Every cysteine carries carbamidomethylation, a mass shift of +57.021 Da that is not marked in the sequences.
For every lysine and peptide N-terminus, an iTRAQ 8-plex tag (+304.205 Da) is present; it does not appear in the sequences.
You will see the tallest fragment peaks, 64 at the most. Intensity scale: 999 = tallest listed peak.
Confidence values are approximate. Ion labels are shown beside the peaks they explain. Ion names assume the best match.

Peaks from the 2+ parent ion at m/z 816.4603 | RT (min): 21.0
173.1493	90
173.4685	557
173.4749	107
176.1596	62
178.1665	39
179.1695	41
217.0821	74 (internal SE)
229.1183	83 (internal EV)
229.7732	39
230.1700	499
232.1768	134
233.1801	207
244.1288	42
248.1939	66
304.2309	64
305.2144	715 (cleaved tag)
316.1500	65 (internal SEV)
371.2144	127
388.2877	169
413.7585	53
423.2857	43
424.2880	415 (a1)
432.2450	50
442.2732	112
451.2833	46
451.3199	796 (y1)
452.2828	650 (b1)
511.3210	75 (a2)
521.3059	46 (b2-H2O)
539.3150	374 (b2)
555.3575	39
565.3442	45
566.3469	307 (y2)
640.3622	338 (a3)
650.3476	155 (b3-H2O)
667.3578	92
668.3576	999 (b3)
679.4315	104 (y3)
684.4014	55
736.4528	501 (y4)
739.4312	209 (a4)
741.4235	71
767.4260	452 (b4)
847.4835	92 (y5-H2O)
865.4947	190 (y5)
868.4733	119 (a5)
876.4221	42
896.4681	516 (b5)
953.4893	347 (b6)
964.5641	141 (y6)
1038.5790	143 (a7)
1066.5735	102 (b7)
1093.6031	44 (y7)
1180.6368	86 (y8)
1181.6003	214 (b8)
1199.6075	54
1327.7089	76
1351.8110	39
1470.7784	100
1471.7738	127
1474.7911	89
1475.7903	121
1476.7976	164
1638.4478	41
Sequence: FSEVEGLDK (0.99)
Calculated mass: 1630.9028 Da; Bonds covered: 8 of 8; Taxon: Saccharomyces cerevisiae; Order not fixed by the main ion series: none

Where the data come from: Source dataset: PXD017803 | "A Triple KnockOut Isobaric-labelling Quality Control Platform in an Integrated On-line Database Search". Biological source: Saccharomyces cerevisiae. The proteins underwent trypsin digestion. Fragmentation used: HCD.